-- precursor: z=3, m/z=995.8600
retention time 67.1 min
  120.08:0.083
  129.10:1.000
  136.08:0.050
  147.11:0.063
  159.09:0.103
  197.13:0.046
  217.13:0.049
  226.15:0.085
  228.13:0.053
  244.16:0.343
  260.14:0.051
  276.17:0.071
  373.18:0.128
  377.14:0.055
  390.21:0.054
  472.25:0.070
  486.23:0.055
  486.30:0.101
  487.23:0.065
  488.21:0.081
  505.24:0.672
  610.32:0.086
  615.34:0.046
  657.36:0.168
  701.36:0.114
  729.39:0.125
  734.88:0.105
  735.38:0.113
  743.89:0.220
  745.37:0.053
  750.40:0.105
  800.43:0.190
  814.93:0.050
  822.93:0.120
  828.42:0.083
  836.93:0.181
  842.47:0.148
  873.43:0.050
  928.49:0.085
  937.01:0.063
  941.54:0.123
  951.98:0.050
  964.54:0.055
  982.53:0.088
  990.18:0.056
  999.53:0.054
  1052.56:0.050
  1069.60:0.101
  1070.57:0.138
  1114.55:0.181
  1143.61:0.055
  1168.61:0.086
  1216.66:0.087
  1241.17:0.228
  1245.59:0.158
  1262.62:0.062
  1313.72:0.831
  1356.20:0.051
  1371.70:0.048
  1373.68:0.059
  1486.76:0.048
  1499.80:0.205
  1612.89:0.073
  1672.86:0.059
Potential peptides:
#1 KFNDPVVQADMKLWPFQVINEGGKPK (confidence 0.99)
Monoisotopic mass: 2984.5582 Da | Intensity explained: 85% | Backbone bonds with an ion: 21 of 25 | Precursor neutral mass: 2984.558 Da
Peak identities:
  120.08:0.083 [imm(F)]
  129.10:1.000 [y1-H2O]
  136.08:0.050 [none]
  147.11:0.063 [y1]
  159.09:0.103 [imm(W)]
  197.13:0.046 [internal PV]
  217.13:0.049 [none]
  226.15:0.085 [y2-H2O]
  228.13:0.053 [internal VQ]
  244.16:0.343 [y2]
  260.14:0.051 [internal MK]
  276.17:0.071 [b2]
  373.18:0.128 [b3-NH3]
  377.14:0.055 [internal FND]
  390.21:0.054 [b3]
  472.25:0.070 [internal PFQV]
  486.23:0.055 [none]
  486.30:0.101 [y5]
  487.23:0.065 [b4-H2O]
  488.21:0.081 [b4-NH3]
  505.24:0.672 [b4]
  610.32:0.086 [internal PVVQAD]
  615.34:0.046 [y6]
  657.36:0.168 [y12 2+]
  701.36:0.114 [b6]
  729.39:0.125 [y7]
  734.88:0.105 [b13-H2O 2+]
  735.38:0.113 [b13-NH3 2+]
  743.89:0.220 [b13 2+]
  745.37:0.053 [none]
  750.40:0.105 [y13 2+]
  800.43:0.190 [b7]
  814.93:0.050 [none]
  822.93:0.120 [none]
  828.42:0.083 [none]
  836.93:0.181 [b14 2+]
  842.47:0.148 [y8]
  873.43:0.050 [none]
  928.49:0.085 [b8]
  937.01:0.063 [none]
  941.54:0.123 [y9]
  951.98:0.050 [none]
  964.54:0.055 [none]
  982.53:0.088 [none]
  990.18:0.056 [precursor-NH3 3+]
  999.53:0.054 [b9]
  1052.56:0.050 [none]
  1069.60:0.101 [y10]
  1070.57:0.138 [none]
  1114.55:0.181 [b10]
  1143.61:0.055 [none]
  1168.61:0.086 [none]
  1216.66:0.087 [y11]
  1241.17:0.228 [y22 2+]
  1245.59:0.158 [b11]
  1262.62:0.062 [none]
  1313.72:0.831 [y12]
  1356.20:0.051 [none]
  1371.70:0.048 [b24 2+]
  1373.68:0.059 [b12]
  1486.76:0.048 [b13]
  1499.80:0.205 [y13]
  1612.89:0.073 [y14]
  1672.86:0.059 [b14]

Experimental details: Source species: Homo sapiens. Recorded for this sample: material: ejaculated spermatozoa. Protease used: trypsin. Tandem mass spectra were obtained by HCD.